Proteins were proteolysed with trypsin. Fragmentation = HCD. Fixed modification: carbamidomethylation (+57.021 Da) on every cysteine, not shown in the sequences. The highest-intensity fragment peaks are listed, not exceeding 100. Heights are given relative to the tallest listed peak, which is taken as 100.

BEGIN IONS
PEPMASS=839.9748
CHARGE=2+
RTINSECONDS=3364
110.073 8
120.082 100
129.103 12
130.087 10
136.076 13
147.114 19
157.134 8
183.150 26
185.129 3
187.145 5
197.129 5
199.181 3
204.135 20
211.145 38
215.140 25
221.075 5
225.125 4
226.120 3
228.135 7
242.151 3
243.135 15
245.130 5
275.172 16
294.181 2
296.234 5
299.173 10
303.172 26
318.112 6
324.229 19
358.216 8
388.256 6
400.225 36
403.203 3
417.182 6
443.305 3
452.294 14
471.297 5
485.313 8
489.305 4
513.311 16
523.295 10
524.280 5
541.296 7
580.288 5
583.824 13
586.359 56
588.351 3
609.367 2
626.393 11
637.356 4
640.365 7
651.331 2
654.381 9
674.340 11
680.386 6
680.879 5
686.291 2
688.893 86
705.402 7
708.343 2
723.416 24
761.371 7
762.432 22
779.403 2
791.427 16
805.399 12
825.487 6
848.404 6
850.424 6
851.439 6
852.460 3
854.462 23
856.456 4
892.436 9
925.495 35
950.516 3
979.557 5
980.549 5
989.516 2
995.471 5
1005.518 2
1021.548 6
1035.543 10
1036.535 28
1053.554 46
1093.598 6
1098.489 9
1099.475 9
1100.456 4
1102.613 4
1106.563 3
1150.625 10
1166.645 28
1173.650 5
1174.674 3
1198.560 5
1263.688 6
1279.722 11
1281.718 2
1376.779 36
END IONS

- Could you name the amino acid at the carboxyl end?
  The residue is lysine (K).

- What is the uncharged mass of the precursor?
  Evaluating 2 × (m/z − 1.00728) gives 1677.935 Da.

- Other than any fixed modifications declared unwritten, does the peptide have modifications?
  Yes, namely acetylation on the N-terminus.

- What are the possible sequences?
  (ac)-LFPLIQAMHPTLAGK (99%)

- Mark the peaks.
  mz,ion
147.11,y(1)
204.14,y(2)
275.17,y(3)
388.26,y(4)
489.31,y(5)
586.36,y(6)
723.42,y(7)
854.46,y(8)
925.50,y(9)
1053.55,y(10)
1166.65,y(11)
583.82,y(11)^2
1279.72,y(12)
640.37,y(12)^2
1376.78,y(13)
688.89,y(13)^2
762.43,y(14)^2
303.17,b(2)
400.23,b(3)
513.31,b(4)
626.39,b(5)
825.49,b(7)
1093.60,b(9)
129.10,y(1)-18
130.09,y(1)-17
471.30,y(5)-18
705.40,y(7)-18
1035.54,y(10)-18
1036.54,y(10)-17
680.39,y(13)-17^2
485.31,a(4)
157.13,int(LA-28)
183.15,int(PL-28)
185.13,int(LA)
187.15,int(TL-28)
197.13,int(TL-18)
211.15,int(PL)
215.14,int(TL)
242.15,int(IQ)
245.13,int(FP)
324.23,int(PLI)
358.22,int(FPL)
110.07,imm(H)
120.08,imm(F)

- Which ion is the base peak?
  For m/z 120.082, the assignment is imm(F): the immonium ion of phenylalanine.

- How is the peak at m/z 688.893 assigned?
  m/z: 688.893 | Ion: y(13)^2 | Description: the last 13 residues (PLIQAMHPTLAGK), charge 2+